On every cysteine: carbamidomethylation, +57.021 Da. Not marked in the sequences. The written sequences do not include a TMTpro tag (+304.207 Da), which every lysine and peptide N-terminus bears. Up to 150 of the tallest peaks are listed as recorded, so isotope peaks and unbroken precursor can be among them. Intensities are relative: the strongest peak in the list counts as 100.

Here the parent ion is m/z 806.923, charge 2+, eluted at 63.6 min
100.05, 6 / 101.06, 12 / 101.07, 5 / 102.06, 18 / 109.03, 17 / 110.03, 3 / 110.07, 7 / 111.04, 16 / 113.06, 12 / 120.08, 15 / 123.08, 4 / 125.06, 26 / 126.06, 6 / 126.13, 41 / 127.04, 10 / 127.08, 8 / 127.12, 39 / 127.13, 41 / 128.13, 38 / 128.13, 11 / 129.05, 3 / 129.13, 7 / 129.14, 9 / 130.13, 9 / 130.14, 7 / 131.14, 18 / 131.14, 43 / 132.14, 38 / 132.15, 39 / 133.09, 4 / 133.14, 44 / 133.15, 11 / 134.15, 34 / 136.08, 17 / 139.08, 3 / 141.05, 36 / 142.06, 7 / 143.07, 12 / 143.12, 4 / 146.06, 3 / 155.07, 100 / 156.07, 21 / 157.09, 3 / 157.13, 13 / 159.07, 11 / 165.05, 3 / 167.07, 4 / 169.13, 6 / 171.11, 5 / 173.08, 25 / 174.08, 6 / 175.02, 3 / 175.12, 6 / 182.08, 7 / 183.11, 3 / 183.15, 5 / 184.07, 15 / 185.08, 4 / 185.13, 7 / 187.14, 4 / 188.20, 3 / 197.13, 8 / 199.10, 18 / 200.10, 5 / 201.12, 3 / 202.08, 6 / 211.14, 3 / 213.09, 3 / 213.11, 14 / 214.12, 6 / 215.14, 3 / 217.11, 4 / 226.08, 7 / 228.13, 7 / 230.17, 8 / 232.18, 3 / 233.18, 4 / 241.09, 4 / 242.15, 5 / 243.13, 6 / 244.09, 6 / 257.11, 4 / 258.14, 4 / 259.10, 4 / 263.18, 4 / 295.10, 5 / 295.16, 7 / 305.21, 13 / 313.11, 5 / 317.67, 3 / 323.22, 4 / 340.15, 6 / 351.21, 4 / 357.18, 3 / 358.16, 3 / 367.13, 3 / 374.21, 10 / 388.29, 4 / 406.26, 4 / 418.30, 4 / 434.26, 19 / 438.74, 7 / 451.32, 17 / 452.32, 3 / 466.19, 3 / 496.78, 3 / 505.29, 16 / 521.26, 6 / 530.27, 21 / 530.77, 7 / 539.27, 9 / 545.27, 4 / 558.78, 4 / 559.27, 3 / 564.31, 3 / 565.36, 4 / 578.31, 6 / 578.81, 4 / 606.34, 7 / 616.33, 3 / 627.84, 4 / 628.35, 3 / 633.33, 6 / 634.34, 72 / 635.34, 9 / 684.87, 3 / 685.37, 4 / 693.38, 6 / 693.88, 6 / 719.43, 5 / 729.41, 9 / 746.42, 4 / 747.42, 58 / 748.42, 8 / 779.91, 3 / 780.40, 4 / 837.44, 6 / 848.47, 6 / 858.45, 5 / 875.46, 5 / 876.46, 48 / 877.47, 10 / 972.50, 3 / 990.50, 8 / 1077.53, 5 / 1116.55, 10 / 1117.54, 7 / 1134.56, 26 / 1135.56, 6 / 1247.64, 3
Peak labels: 182.08: y1 +Y, 295.16: y2 +L, 434.26: b1 +E, 505.29: b2 +A, 634.34: b3 +E, 747.42: b4 +L, 876.46: b5 +E, 990.50: b6 +N, 1077.53: b7 +S, 1134.56: b8 +G, 1247.64: b9 +L, 616.33: b3-H2O, 729.41: b4-H2O, 858.45: b5-H2O, 972.50: b6-H2O, 1116.55: b8-H2O, 1117.54: b8-NH3, 406.26: a1, 606.34: a3, 719.43: a4, 848.47: a5, 241.09: internal NSG-H2O, 242.15: internal GLA, 258.14: internal SGL, 259.10: internal NSG, 357.18: internal LEN, 102.06: immonium E, 136.08: immonium Y, 305.21: cleaved tag, 126.13: reporter ion, 127.12: reporter ion, 127.13: reporter ion, 128.13: reporter ion, 128.13: reporter ion, 129.13: reporter ion, 129.14: reporter ion, 130.13: reporter ion, 130.14: reporter ion, 131.14: reporter ion, 131.14: reporter ion, 132.14: reporter ion, 132.15: reporter ion, 133.14: reporter ion, 133.15: reporter ion, 134.15: reporter ion, 635.34: b3+i, 748.42: b4+i, 877.47: b5+i, 1135.56: b8+i
First choice: EAELENSGLALY
Confidence: secure, 99%
Mods: only the fixed ones
Molecular formula: C65[13C]7H114N14[15N]2O25
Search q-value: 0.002
Taxon: Homo sapiens
Cleavage: one end was not made by the enzyme
Residues whose order the peaks leave open: none

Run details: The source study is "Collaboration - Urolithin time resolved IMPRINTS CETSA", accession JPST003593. Source organism: Homo sapiens. HEK293 cells treated, heat-challenged (IMPRINTS-CETSA), soluble proteins digested, TMT16-labelled, pooled and fractionated offline; fractions analysed by LC-MS/MS on a Q Exactive. Recorded for this sample: strain: HEK293; material: cells; fraction: 2. The digestion used trypsin. Acquisition: HCD on Q Exactive.